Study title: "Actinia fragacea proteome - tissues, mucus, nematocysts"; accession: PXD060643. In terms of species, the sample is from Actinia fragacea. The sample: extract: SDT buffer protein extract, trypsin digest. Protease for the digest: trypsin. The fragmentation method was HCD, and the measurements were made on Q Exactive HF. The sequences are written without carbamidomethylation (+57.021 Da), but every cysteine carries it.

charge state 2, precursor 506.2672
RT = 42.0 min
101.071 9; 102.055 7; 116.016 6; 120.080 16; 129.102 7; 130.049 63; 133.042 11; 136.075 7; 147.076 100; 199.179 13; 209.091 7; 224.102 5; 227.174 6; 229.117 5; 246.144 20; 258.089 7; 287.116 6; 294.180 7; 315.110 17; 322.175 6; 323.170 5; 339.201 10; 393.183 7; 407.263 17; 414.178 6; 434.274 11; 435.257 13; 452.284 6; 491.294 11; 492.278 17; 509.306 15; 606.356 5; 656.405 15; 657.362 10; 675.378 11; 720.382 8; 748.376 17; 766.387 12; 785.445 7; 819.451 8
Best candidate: QPIIGPCVQ
Posterior probability: 99%
Next best: none close
Monoisotopic mass: 1010.5219 Da
Matched intensity: 72%
Cleavages seen: 6 of 8
Specificity: one end was not made by the enzyme
Residues the ladder does not order: Q1-I3
Fragment assignments: y1 = 147.076; y1-NH3 = 130.049; y2 = 246.144; b7-H2O = 748.376; b5-NH3 = 492.278; int. GPC = 315.110; b5 = 509.306; int. II-CO = 199.179; b4-NH3 = 435.257; b7 = 766.387; b5-H2O = 491.294; imm. C(cam) = 133.042; b4-H2O = 434.274; b3 = 339.201; a1 = 101.071; int. PC = 258.089; b2-NH3 = 209.091; b4 = 452.284; int. II = 227.174; b3-NH3 = 322.175; int. GPCV = 414.178; y2-NH3 = 229.117; b6 = 606.356